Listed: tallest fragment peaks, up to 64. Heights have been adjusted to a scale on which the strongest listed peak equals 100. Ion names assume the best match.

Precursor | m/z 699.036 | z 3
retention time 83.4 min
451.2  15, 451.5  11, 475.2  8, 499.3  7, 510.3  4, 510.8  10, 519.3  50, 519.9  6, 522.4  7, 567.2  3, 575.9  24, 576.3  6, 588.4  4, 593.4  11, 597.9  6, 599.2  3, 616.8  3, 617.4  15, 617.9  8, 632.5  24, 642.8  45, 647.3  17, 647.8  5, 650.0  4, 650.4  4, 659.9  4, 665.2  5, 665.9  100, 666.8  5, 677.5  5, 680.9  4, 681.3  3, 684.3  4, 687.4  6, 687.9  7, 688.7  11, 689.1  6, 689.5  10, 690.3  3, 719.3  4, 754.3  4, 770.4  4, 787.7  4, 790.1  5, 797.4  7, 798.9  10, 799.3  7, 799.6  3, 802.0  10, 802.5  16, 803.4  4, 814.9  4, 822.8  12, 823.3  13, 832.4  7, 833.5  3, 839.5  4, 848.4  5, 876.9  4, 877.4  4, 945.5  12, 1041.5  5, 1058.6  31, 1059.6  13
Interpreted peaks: 451.2 is y1, 499.3 is b5, 519.3 is y7++, 522.4 is y2, 575.9 is y8++, 632.5 is y9++, 688.7 is y10++, 719.3 is b7, 770.4 is y11++, 798.9 is y12++, 823.3 is b16++, 832.4 is b8, 833.5 is b8 M+1, 945.5 is b9, 1058.6 is b10, 1059.6 is b10 M+1
Leading candidate: NDLGVGYLLIGDNDNAK[TMTpro]
Estimated confidence: 0.99
Mods: a TMTpro tag on K17; Elemental formula: C85[13C]7H148N22[15N]2O31; Calculated mass: 2094.0918 Da; Matched intensity: 35%; Cleavages seen: 8 of 16; From protein: Aspartyl/asparaginyl beta-hydroxylase (ASPH, Q12797); Position in protein: 458-474; Observed mass: 2094.086 Da

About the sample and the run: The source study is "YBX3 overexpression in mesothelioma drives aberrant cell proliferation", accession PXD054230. The sample is from Homo sapiens. The sample: material: cultured cells; mixed conditions: mesothelioma patient-derived cell lines 7T, 8T, 13T and healthy primary control cells. Digested with trypsin. Fragment spectra were generated by CID and measured on Orbitrap Fusion Lumos. Fragments were measured at unit resolution, so match them within 0.5 m/z.